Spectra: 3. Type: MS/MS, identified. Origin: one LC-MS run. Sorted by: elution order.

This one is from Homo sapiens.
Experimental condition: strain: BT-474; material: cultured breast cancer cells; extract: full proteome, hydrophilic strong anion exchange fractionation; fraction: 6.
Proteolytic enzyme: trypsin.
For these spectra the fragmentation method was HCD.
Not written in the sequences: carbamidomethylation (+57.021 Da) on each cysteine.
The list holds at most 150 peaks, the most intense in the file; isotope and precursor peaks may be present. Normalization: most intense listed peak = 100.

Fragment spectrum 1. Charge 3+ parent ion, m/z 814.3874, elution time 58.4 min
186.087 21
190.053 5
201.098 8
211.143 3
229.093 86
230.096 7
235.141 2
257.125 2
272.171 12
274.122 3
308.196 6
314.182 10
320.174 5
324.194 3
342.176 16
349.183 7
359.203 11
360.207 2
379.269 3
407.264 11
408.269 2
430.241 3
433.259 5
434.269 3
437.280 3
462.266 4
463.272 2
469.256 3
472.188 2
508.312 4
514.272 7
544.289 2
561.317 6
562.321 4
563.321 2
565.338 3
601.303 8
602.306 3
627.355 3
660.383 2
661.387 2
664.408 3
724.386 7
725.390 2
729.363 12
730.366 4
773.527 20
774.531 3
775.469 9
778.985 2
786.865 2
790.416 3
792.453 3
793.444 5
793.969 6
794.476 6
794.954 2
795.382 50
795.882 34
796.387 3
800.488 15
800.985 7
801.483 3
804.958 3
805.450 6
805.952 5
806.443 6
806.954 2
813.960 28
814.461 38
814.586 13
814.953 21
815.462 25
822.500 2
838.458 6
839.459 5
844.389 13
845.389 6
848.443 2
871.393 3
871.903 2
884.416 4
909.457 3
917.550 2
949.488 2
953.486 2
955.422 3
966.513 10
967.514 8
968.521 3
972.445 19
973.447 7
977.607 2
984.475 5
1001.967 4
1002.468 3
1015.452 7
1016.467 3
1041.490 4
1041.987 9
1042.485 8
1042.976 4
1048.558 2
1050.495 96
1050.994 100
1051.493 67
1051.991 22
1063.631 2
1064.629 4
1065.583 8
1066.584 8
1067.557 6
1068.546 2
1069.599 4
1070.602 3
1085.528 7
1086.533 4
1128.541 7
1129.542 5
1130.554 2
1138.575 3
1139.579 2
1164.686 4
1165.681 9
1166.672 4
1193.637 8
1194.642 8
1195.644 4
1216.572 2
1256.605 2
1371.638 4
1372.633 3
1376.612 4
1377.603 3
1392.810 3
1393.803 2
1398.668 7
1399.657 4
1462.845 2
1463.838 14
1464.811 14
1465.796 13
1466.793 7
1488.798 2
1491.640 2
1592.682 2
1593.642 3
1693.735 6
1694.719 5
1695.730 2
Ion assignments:
  272.171 y2
  359.203 y3
  430.241 y4
  544.289 y5
  601.303 y6
  729.363 y7
  844.389 y8
  972.445 y9
  1085.528 y10
  1216.572 y11
  1376.612 y12
  1491.640 y13
  1592.682 y14
  1693.735 y15
  1001.967 y18++
  1050.495 y19++
  229.093 b2
  342.176 b3
  955.422 y9-NH3
  1041.490 y19-H2O++
  1041.987 y19-NH3++
  201.098 a2
  314.182 a3
  186.087 int(QG)
  211.143 int(IP)
  308.196 int(IPP)
  407.264 int(PPLV)
  508.312 int(PPLVT)
  230.096 b2 isotope
  360.207 y3 isotope
  408.269 int(PPLV) isotope
  602.306 y6 isotope
  730.366 y7 isotope
  845.389 y8 isotope
  973.447 y9 isotope
  1002.468 y18++ isotope
  1042.485 y19-NH3++ isotope
  1050.994 y19++ isotope
  1051.493 y19++ 2nd isotope
  1051.991 y19++ 3rd isotope
  1086.533 y10 isotope
Candidates:
1. (+43.01)-GQIPPLVTTDCMIQDQGNASPR, 99%
Species: Homo sapiens
Precursor neutral mass: 2440.140 Da

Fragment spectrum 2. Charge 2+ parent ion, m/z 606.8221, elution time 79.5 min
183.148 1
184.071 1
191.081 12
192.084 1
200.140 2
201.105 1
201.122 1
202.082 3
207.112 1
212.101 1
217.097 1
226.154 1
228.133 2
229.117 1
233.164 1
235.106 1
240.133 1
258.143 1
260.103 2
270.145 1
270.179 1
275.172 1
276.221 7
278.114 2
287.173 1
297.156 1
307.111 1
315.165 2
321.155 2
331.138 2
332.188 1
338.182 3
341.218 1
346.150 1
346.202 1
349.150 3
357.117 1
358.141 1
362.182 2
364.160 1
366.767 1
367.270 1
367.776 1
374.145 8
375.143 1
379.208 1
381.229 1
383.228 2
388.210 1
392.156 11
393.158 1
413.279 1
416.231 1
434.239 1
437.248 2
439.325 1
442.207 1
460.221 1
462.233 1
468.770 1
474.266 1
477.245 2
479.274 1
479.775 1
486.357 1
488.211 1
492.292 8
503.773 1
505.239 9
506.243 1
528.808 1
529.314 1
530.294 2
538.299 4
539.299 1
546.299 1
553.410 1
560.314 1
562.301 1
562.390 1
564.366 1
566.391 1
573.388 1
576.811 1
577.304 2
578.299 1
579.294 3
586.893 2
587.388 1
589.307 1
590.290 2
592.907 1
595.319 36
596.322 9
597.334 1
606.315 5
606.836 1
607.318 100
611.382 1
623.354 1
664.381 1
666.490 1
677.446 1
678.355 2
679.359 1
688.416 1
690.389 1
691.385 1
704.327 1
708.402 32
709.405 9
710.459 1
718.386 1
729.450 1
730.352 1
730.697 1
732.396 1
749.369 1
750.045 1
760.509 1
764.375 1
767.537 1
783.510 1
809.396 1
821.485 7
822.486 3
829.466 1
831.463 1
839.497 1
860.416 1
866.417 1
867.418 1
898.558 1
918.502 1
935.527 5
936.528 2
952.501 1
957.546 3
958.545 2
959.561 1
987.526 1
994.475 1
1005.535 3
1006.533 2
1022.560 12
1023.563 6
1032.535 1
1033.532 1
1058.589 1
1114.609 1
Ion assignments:
  338.182 y2
  437.248 y3
  538.299 y4
  595.319 y5
  708.402 y6
  821.485 y7
  935.527 y8
  1022.560 y9
  191.081 b1
  278.114 b2
  392.156 b3
  505.239 b4
  321.155 y2-NH3
  577.304 y5-H2O
  690.389 y6-H2O
  918.502 y8-NH3
  1005.535 y9-NH3
  260.103 b2-H2O
  374.145 b3-H2O
  488.211 b4-NH3
  364.160 a3
  477.245 a4
  184.071 int(SN-H2O)
  200.140 int(NL-CO)
  201.122 int(TV)
  202.082 int(SN)
  228.133 int(NL)
  240.133 int(GTV-H2O)
  258.143 int(GTV)
  297.156 int(SNL-H2O)
  315.165 int(SNL)
  341.218 int(NLL)
  192.084 b1 isotope
  393.158 b3 isotope
  506.243 b4 isotope
  539.299 y4 isotope
  596.322 y5 isotope
  709.405 y6 isotope
  822.486 y7 isotope
  936.528 y8 isotope
  1006.533 y9-NH3 isotope
  1023.563 y9 isotope
Candidates:
1. (+43.01)-FSNLLGTVYR, 99%
Species: Homo sapiens
Precursor neutral mass: 1211.630 Da

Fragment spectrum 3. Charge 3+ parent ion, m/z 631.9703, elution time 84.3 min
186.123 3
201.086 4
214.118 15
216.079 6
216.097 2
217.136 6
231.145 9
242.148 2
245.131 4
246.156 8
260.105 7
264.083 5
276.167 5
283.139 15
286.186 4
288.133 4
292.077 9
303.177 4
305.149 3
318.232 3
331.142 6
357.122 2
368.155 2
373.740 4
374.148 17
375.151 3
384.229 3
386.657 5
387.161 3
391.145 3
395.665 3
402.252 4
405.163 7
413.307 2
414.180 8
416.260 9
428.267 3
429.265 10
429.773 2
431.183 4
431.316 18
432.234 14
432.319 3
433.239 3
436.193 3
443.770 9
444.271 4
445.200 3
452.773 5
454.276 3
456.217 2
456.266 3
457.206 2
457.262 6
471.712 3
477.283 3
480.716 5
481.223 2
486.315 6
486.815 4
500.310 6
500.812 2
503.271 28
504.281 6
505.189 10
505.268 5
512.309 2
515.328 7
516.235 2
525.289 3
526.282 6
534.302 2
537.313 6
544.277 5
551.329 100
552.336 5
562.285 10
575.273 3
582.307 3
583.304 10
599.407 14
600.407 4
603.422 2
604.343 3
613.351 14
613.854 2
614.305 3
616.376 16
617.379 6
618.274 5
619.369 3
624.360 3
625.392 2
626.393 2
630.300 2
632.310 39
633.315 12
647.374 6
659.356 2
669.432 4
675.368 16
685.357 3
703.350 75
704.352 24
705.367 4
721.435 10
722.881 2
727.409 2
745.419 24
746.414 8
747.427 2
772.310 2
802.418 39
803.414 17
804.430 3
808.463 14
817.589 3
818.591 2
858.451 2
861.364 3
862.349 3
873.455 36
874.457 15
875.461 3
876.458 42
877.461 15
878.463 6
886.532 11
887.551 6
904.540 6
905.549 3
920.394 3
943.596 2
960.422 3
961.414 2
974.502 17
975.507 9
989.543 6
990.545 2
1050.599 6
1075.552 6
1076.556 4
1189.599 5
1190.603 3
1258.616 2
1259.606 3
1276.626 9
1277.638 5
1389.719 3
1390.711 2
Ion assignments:
  246.156 y2
  432.234 y3
  503.271 y4
  703.350 y6
  802.418 y7
  873.455 y8
  974.502 y9
  1075.552 y10
  1189.599 y11
  1276.626 y12
  1389.719 y13
  214.118 b2
  374.148 b3
  505.189 b4
  618.274 b5
  920.394 b8
  614.305 y5-H2O
  1258.616 y12-H2O
  1259.606 y12-NH3
  630.300 y12-NH3++
  186.123 a2
  242.148 int(AVA)
  391.145 int(VCM)
  405.163 int(CML)
  375.151 b3 isotope
  433.239 y3 isotope
  704.352 y6 isotope
  874.457 y8 isotope
  875.461 y8 2nd isotope
  975.507 y9 isotope
  1076.556 y10 isotope
  1190.603 y11 isotope
  1277.638 y12 isotope
  1390.711 y13 isotope
Candidates:
1. (+43.01)-AVCMLSNTTAVAEAWAR, 99%
Species: Homo sapiens
Precursor neutral mass: 1892.889 Da